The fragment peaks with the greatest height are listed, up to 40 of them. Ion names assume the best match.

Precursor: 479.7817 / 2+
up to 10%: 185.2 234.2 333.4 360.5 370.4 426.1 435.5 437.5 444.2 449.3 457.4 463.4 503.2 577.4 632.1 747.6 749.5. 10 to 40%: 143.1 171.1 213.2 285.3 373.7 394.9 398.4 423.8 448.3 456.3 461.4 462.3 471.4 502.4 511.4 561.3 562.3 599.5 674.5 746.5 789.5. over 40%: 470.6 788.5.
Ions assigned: 143.1 = a_2, 171.1 = b_2, 234.2 = y_2, 285.3 = b_3, 333.4 = y_3, 394.9 = y_7++, 398.4 = b_4, 435.5 = y_8-H2O++, 444.2 = y_8++, 448.3 = y_4, 449.3 = y_4 iso1, 470.6 = prec-H2O++, 511.4 = b_5, 561.3 = y_5, 562.3 = y_5 iso1, 674.5 = y_6, 788.5 = y_7, 789.5 = y_7 iso1
Best match: AVNLLDVSK (0.99)
PTMs: none
Monoisotopic mass: 957.5495 Da
Error: -0.7 ppm

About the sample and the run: The study's record names Bathymodiolus thermophilus and Bathymodiolus azoricus. Sample conditions: material: gill tissue. Protease: trypsin. MS2 resolution: low (0.5 m/z tolerance).